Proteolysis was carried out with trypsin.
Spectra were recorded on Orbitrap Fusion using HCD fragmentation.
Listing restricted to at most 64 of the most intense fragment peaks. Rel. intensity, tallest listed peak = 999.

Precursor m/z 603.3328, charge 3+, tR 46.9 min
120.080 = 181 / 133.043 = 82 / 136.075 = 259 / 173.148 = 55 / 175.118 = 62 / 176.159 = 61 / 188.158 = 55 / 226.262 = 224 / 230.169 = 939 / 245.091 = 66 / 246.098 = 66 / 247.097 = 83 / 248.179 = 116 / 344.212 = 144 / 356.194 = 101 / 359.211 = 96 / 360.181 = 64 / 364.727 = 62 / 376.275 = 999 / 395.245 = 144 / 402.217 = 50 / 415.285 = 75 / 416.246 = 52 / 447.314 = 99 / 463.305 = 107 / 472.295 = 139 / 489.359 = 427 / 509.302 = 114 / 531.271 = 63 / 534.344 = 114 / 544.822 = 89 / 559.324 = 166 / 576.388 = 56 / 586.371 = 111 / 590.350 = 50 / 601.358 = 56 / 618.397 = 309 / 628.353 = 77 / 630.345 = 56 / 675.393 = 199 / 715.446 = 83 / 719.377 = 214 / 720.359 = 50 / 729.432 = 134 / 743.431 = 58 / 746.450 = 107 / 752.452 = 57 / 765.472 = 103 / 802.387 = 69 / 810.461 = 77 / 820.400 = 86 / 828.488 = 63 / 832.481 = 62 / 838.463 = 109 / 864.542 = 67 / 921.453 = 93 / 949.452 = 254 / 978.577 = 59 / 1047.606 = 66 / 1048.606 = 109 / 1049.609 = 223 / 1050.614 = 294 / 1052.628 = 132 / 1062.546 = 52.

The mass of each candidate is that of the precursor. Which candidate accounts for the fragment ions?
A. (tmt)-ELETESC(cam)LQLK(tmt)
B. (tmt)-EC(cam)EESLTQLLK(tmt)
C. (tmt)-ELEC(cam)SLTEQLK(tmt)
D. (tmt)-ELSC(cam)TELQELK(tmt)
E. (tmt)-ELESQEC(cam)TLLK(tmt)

D fits best. Matching the b and y ions to the spectrum gives 4 for A, 3 for B, 7 for C, 10 for D and 4 for E.

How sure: very strong
Assignments: 376.275 -> y1; 230.169 -> intact tag; 489.359 -> y2; 618.397 -> y3; 949.452 -> b6; 559.324 -> b3; 472.295 -> b2; 729.432 -> y4-17; 746.450 -> y4; 359.211 -> b1; 921.453 -> a6; 820.400 -> b5; 133.043 -> C(cam) immonium; 802.387 -> b5-18; 364.727 -> y4-18^2+; 1062.546 -> b7